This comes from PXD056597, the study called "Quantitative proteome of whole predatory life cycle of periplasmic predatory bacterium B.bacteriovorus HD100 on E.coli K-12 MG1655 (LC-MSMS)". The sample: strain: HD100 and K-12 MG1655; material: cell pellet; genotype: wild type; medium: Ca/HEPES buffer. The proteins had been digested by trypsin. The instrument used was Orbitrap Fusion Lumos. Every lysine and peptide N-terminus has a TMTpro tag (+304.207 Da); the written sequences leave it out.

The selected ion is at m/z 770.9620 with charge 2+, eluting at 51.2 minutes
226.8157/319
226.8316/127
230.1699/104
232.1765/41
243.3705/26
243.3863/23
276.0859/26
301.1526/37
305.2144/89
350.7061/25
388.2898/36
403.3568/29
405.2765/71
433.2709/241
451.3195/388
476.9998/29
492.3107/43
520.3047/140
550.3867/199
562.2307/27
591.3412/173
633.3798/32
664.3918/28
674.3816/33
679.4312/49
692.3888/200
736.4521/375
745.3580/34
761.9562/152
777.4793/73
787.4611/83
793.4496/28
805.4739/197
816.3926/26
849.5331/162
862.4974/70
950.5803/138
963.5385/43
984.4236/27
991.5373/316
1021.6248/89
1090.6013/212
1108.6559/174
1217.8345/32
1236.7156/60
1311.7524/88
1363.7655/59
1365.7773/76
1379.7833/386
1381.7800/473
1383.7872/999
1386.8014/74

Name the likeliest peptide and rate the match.
QSATLGEVK (prob. 99%)

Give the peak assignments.
y1 = 451.3195; y4 = 736.4521; b7 = 991.5373; b1 = 433.2709; b8 = 1090.6013; b4 = 692.3888; y2 = 550.3867; b5 = 805.4739; y8 = 1108.6559; b3 = 591.3412; y5 = 849.5331; precursor-H2O++ = 761.9562; b2 = 520.3047; y6 = 950.5803; whole tag = 305.2144; y7 = 1021.6248; b5-H2O = 787.4611; a5 = 777.4793; a1 = 405.2765; b6 = 862.4974; y3 = 679.4312; a7 = 963.5385; a2 = 492.3107; b4-H2O = 674.3816; a4 = 664.3918

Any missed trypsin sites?
No, none.

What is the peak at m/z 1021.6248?
The ion y7 gives the peak at m/z 1021.6248; it corresponds to the last 7 residues (ATLGEVK), charge 1+.

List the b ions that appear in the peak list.
b1, b2, b3, b4, b5, b6, b7 and b8.

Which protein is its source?
Uncharacterized protein (Bd2373, Q6MKL5), residues 78 to 86.